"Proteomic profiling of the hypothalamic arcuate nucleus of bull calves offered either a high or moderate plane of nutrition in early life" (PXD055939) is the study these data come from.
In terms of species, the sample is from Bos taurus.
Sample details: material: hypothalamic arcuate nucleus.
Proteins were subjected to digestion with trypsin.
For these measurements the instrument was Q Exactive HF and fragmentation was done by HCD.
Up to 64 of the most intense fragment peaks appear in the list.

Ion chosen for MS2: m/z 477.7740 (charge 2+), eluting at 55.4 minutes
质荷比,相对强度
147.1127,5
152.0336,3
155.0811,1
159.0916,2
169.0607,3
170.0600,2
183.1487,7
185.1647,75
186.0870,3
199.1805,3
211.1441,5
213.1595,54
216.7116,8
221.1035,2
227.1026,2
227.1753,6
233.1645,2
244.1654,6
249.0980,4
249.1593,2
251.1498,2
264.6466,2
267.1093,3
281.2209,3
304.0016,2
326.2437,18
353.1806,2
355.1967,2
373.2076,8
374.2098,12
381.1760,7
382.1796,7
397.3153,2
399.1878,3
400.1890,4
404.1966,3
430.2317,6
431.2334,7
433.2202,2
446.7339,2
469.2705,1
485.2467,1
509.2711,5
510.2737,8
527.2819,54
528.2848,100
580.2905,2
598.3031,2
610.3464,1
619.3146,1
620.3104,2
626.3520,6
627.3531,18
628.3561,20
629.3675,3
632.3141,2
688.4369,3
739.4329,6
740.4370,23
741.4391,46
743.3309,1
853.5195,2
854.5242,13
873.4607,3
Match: EHLAFLPK
Probability: 90%
Mods: none
Share of listed intensity explained: 4%
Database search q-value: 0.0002
Protein: COMM domain containing 2 (COMMD2, A0AAA9TLK0)
Position in protein: 11-18
Measured neutral mass: 953.533 Da
Order taken from the database: E1-H2, L3-F5
Assigned peaks:
y1 +K	147.1127
y2 +P	244.1654
y6	688.4369
b2 +EH	267.1093
b5 +LAF	598.3031
b2-H2O	249.0980
b4-H2O	433.2202
b5-H2O	580.2905
Probable second peptide in the scan: VLLVPGPEK, 2+, precursor 476.30. Ions: b2 213.1595, b3 326.2437, y3 373.2076, y4 430.2317, y5 527.2819, y6 626.3520, y7 739.4329